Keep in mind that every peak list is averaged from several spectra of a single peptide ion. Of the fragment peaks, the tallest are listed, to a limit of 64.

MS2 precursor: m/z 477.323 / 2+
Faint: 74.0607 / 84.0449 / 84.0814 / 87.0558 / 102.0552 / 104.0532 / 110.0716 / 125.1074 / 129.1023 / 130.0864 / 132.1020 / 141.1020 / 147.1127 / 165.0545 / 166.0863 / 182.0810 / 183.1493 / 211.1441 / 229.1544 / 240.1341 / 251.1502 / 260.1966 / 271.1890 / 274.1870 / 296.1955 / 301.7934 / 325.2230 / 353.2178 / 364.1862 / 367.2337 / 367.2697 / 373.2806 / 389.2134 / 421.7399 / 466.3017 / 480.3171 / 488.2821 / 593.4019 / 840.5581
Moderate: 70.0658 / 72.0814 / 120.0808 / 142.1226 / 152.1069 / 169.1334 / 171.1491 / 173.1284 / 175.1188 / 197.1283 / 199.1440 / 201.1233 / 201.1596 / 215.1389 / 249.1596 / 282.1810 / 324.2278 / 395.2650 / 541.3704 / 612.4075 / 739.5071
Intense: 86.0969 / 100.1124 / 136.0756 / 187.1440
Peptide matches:
1. LTI[Methyl]APALLK (99%)
Modifications: methylation on I3 | Molecular formula: C46H84N10O11 | Theoretical neutral mass: 952.6321 Da | Share of listed intensity explained: 61% | Protein match: Transaldolase B (talB, P0A870) | Protein positions: 242-250
Assignments:
mz,ion
70.07,imm. P
74.06,imm. T
84.08,imm. K-NH3
86.10,imm. L/I
129.10,y1-H2O
130.09,y1-NH3
147.11,y1
171.15,I[Methyl]A-CO internal
187.14,a2
197.13,b2-H2O
199.14,I[Methyl]A internal
201.16,TI[Methyl]-CO internal
211.14,TI[Methyl]-H2O internal
215.14,b2
229.15,TI[Methyl] internal
240.13,APA internal
260.20,y2
271.19,y5^2+
282.18,PAL internal
296.20,I[Methyl]AP internal
324.23,b3-H2O
353.22,APAL internal
367.23,I[Methyl]APA internal
373.28,y3
395.27,b4-H2O
541.37,y5
612.41,y6
739.51,y7
840.56,y8

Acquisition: The sample analysed here came from Escherichia coli. Peptides were fragmented with HCD.